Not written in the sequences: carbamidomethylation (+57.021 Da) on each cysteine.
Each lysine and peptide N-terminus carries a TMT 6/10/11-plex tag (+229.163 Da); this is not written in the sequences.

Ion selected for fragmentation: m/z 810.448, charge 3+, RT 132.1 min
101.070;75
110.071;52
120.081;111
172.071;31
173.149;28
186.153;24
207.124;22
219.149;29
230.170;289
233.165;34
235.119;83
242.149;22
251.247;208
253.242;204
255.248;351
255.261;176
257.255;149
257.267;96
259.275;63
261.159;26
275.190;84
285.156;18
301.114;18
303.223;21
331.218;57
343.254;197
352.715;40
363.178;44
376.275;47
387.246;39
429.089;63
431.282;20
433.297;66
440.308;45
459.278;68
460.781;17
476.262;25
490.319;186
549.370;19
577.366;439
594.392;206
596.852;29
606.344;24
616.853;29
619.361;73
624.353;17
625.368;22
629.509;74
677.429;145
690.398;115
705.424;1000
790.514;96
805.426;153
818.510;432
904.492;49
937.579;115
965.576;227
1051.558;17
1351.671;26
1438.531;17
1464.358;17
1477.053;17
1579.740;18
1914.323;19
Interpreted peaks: 376.28 -> y1+ +K, 433.30 -> y2+ +G, 490.32 -> y3+ +G, 619.36 -> y4+ +E, 690.40 -> y5+ +A, 805.43 -> y6+ +D, 904.49 -> y7+ +V, 1051.56 -> y8+ +F, 1351.67 -> y11+ +NGE, 343.25 -> b1+ +I, 440.31 -> b2+ +P, 577.37 -> b3+ +H, 705.42 -> b4+ +Q, 818.51 -> b5+ +L, 965.58 -> b6+ +F, 596.85 -> b8++ +IN, 625.37 -> b9++ +G, 616.85 -> b9-NH3++, 549.37 -> a3+, 677.43 -> a4+, 790.51 -> a5+, 937.58 -> a6+, 172.07 -> int(NG), 207.12 -> int(PH-CO), 233.17 -> int(LF-CO), 235.12 -> int(PH), 242.15 -> int(QL), 261.16 -> int(LF), 285.16 -> int(ING), 301.11 -> int(NGE), 363.18 -> int(PHQ), 476.26 -> int(PHQL), 101.07 -> imm. Q, 110.07 -> imm. H, 120.08 -> imm. F, 230.17 -> intact tag
Candidate: IPHQLFINGEFVDAEGGK (confidence 99%)
PTMs: only the fixed ones
Calculated monoisotopic mass: 2428.3156 Da
Intensity explained: 67%
Bonds covered: 17 of 17
From protein: Aldehyde dehydrogenase domain-containing protein (A0A3Q2FSW7)
Position in protein: 17-34
Taxon: Cyprinodon variegatus
Measured neutral mass: 2428.322 Da
Stretches of unproven order: none

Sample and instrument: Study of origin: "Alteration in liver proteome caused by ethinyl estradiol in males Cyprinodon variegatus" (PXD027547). Sample organism: Cyprinodon variegatus. Sample details: run type: fraction series; material: liver; sex: male; TMT mix: 5 ethinyl estradiol 100 ng/L pools and 5 solvent control (DMSO) pools; time: 7 days exposure. Proteolytic enzyme: trypsin. The instrument was LTQ Orbitrap Elite.